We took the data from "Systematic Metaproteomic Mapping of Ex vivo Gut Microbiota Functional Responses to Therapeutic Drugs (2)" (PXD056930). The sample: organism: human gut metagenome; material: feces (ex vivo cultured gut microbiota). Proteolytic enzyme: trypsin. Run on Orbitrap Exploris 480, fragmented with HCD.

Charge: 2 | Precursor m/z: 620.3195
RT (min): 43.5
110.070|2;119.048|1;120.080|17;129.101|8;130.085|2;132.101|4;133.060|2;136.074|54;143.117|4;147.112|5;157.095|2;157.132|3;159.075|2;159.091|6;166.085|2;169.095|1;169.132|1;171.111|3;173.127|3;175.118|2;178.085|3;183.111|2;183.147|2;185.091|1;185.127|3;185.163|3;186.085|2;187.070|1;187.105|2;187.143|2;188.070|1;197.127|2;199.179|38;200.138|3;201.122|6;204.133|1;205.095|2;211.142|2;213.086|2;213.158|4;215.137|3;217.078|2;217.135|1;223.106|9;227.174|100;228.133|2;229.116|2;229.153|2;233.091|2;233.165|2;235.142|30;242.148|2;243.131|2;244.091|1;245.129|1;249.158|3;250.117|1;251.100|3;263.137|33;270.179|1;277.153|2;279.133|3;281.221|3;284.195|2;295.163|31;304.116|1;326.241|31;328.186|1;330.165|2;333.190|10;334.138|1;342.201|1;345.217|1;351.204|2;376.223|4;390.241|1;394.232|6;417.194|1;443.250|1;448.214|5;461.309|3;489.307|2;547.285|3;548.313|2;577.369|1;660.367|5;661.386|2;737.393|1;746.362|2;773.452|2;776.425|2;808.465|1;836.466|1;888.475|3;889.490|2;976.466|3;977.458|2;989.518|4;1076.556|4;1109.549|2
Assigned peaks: y1 at 147.112, y2 at 333.190, y3 at 448.214, y4 at 547.285, y5 at 660.367, y6 at 773.452, y7 at 888.475, y8 at 989.518, y9 at 1076.556, b2 at 251.100, y1-18 at 129.101, y1-17 at 130.085, b2-18 at 233.091, b3-18 at 334.138, a2 at 223.106, internal-ILV at 326.241, internal-LVD at 328.186, internal-TDI at 330.165, internal-DIL at 342.201, internal-STDI at 417.194, internal-TDIL at 443.250, Imm-Y at 136.074, Imm-W at 159.091
Candidate sequences: {"YSTDILVDWK": "confident, 99%"}
Modified residues: none; Chemical formula: C58H86N12O18; Theoretical neutral mass: 1238.6183 Da; Matched intensity: 29%; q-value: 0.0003; Precursor neutral mass: 1238.624 Da; Order taken from the database: none